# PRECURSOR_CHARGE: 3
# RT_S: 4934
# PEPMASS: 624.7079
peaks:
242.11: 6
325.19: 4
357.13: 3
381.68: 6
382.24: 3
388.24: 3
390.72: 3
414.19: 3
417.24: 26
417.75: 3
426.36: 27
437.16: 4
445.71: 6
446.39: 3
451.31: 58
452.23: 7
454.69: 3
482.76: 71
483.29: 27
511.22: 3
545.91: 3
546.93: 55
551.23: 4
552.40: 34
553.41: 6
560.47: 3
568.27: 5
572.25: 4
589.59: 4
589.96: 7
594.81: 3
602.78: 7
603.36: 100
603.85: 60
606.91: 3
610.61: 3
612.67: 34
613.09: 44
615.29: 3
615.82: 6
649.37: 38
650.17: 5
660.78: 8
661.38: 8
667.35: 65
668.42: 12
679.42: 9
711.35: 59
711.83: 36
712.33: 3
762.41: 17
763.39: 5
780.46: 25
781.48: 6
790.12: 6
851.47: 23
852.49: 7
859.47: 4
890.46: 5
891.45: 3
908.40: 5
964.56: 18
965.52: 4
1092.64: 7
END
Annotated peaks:
ion	m/z
b5-H2O²⁺	417.24
b5²⁺	426.36
y1	451.31
y1 isotope	452.23
y5²⁺	454.69
b6²⁺	482.76
y6²⁺	511.22
y7²⁺ or b7²⁺	546.93
y2	552.40
y2 isotope	553.41
b8²⁺	603.36
y3-H2O	649.37
b9²⁺	660.78
y3	667.35
y3 isotope	668.42
b3	679.42
b10²⁺	711.35
b4-H2O or y4-H2O	762.41
y4 or b4	780.46
b5	851.47
b5 isotope	852.49
b6	964.56
b6 isotope	965.52
Plausible peptides:
1. (+304.21)-QFVTALQLDTK(+304.21) (confident, 99%)
Modified residues: a TMTpro tag on the N-terminus and a TMTpro tag on K11
Elemental formula: C73[13C]14H144N16[15N]4O24
Monoisotopic mass: 1871.1013 Da
Mass error: +0.3 ppm
Matched intensity: 65%
Cleavages seen: 6 of 10
From protein: Polyribonucleotide nucleotidyltransferase (pnp, A0A291QHG1)
Residues: 528-538
Organism: Streptomyces formicae
Precursor neutral mass: 1871.102 Da
Order taken from the database: Q1-V3, T4-A5, Q7-L8

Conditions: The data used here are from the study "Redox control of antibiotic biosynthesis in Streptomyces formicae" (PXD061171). Origin (species): Streptomyces formicae. Conditions of this sample: material: whole-cell biomass; medium: SFM agar; time: 5 days growth. The peptides result from digestion with trypsin. Mass spectrometer: Orbitrap Eclipse. Fragmentation method: CID. Fragments were measured at unit resolution, so match them within 0.5 m/z.